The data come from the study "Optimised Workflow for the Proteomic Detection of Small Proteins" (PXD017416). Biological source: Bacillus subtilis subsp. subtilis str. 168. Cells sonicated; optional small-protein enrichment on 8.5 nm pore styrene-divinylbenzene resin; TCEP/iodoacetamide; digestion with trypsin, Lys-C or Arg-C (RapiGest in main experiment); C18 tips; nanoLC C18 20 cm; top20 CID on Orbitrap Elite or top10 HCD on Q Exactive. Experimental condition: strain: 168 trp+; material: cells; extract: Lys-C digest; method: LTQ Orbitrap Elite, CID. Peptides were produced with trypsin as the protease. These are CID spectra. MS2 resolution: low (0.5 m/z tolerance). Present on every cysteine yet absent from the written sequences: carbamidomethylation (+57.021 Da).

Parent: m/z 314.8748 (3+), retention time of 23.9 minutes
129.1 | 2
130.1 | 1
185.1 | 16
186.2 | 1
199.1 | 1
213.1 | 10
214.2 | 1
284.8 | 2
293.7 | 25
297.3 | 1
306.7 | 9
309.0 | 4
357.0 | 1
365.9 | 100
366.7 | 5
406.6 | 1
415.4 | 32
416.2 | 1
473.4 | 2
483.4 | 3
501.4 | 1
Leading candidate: LVSRLINK
Conf.: 0.90
Other contenders: none
PTMs: none
Elemental formula: C42H79N13O11
Calculated monoisotopic mass: 941.6022 Da
Explained intensity: 73%
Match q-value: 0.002
Source protein: Small ribosomal subunit protein uS7 (rpsG, P21469)
Protein positions: 22-29
Species: Bacillus subtilis
Neutral mass: 941.603 Da
Residues whose order the peaks leave open: S3-K8
What each peak is: a2 185.1; b2 213.1; parent-18(3+) 309.0; y6(2+) 365.9; y7(2+) 415.4